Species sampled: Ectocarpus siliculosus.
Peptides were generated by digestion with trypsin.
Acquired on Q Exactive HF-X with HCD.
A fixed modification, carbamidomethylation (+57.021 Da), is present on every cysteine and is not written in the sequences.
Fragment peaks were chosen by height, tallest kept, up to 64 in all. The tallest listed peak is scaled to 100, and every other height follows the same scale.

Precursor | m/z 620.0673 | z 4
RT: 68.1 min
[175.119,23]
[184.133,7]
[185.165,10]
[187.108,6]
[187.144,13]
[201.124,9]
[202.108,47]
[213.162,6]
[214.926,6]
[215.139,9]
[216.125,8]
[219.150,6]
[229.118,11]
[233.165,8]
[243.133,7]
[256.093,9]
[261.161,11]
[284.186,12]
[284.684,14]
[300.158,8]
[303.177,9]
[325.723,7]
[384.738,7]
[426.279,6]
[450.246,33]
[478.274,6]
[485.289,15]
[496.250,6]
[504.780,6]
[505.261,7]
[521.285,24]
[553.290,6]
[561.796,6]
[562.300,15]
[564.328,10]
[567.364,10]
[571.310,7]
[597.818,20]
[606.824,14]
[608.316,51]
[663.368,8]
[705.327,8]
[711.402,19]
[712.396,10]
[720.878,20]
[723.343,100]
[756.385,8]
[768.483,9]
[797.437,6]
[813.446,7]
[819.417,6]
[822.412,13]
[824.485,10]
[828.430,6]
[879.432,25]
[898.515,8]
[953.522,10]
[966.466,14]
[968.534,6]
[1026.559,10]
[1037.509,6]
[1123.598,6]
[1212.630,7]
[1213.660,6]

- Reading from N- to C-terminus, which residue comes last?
  Arginine [R].

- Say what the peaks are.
  175.119 [y1], 201.124 [LD-CO internal], 215.139 [LE-CO internal], 229.118 [LD internal], 233.165 [FL-CO internal], 243.133 [LE internal], 261.161 [FL internal], 300.158 [ALD internal], 303.177 [y2], 450.246 [y3], 521.285 [y4], 562.300 [b10-H2O^2], 564.328 [b5], 571.310 [b10^2], 597.818 [b11-H2O^2], 606.824 [b11^2], 608.316 [y5], 663.368 [b12^2], 705.327 [y6-H2O], 711.402 [b6], 720.878 [b13^2], 723.343 [y6], 756.385 [b14^2], 819.417 [b16-H2O^2], 822.412 [y7], 824.485 [b7], 828.430 [b16^2], 879.432 [y8], 953.522 [b8], 966.466 [y9], 1037.509 [y10], 1123.598 [b10-H2O], 1212.630 [b11]

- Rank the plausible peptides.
  #1 KHNLAFLETSALDASGVDSAFQR - 0.99